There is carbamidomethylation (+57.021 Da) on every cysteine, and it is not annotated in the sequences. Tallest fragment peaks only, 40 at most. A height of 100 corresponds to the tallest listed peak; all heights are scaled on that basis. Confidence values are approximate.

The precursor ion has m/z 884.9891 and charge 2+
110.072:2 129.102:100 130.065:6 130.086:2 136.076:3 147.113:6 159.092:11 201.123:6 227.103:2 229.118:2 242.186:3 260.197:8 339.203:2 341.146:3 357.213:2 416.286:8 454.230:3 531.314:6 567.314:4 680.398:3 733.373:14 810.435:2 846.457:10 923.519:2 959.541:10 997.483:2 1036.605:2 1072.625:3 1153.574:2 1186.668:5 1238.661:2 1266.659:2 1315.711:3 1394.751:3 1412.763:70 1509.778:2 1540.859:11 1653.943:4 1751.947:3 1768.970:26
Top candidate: DLKPENLLISDN(+0.98)GVLK
ID confidence: 99%
Modifications: deamidation on N12
Theoretical neutral mass: 1767.9618 Da
Precursor mass error: +1.0 ppm
Cleavages seen: 13 of 15
Measured neutral mass: 1767.964 Da
Stretches of unproven order: S10-D11, G13-V14
Interpreted peaks:
110.072 2 none
129.102 100 y1-H2O
130.065 6 none
130.086 2 y1-NH3
136.076 3 none
147.113 6 y1
159.092 11 none
201.123 6 a2
227.103 2 internal PE
229.118 2 b2
242.186 3 y2-H2O
260.197 8 y2
339.203 2 b3-H2O
341.146 3 internal PEN
357.213 2 b3
416.286 8 y4
454.230 3 internal PENL
531.314 6 y5
567.314 4 internal PENLL
680.398 3 internal PENLLI
733.373 14 y7
810.435 2 b7
846.457 10 y8
923.519 2 b8
959.541 10 y9
997.483 2 none
1036.605 2 b9
1072.625 3 y10
1153.574 2 none
1186.668 5 y11
1238.661 2 b11
1266.659 2 none
1315.711 3 y12
1394.751 3 y13-H2O
1412.763 70 y13
1509.778 2 b14
1540.859 11 y14
1653.943 4 y15
1751.947 3 none
1768.970 26 p

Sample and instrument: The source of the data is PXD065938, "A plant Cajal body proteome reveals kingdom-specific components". organism=Nicotiana benthamiana. Sample conditions: material: leaf; extract: streptavidin-enriched biotinylated proteins; treatment: biotin labelling; method: Q Exactive HF, top7; pooled peak list. Cleaved with trypsin. Fragment m/z values are singly charged equivalents where a charge could be assigned, and as recorded otherwise.